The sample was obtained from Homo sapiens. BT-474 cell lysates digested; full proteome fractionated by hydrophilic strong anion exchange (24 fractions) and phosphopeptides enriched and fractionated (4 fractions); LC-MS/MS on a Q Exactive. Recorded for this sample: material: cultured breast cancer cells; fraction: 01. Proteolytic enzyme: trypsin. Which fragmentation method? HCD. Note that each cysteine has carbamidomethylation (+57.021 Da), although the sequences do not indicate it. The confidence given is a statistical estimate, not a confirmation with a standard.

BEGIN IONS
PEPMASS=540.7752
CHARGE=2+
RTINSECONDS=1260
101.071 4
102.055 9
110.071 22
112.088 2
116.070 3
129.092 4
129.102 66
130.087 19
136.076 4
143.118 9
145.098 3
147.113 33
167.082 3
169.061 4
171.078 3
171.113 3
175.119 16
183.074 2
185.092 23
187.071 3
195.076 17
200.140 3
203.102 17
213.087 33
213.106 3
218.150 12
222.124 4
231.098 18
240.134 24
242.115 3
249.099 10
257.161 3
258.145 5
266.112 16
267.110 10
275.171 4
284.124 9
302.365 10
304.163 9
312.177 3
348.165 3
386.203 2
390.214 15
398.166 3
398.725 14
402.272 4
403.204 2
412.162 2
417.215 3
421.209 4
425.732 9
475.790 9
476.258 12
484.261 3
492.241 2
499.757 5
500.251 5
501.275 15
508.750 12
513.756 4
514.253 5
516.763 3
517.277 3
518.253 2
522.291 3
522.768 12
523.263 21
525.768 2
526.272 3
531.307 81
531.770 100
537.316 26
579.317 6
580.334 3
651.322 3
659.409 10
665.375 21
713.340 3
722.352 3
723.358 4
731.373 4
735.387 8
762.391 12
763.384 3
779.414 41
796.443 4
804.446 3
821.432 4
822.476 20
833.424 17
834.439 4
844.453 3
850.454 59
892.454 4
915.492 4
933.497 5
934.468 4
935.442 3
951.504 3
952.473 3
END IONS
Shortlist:
#1 (ac)-STANQSFRK (secure)
Modified residues: acetylation on the N-terminus
Mass error: -0.1 ppm
Matched intensity: 49%
Source protein: Rho-associated protein kinase 1 (ROCK1, Q13464)
Organism: Homo sapiens
Observed mass: 1079.536 Da
Order taken from the database: S6-R8
Labelled peaks: 147.113 (y1); 537.316 (y4); 665.375 (y5); 779.414 (y6); 390.214 (y6(2+)); 850.454 (y7); 425.732 (y7(2+)); 951.504 (y8); 476.258 (y8(2+)); 231.098 (b2); 129.102 (y1-18); 130.087 (y1-17); 762.391 (y6-17); 833.424 (y7-17); 417.215 (y7-17(2+)); 933.497 (y8-18); 934.468 (y8-17); 213.087 (b2-18); 284.124 (b3-18); 398.166 (b4-18); 102.055 (a1); 203.102 (a2); 531.770 (precursor-18(2+)); 101.071 (imm. Q); 112.088 (imm. R-17)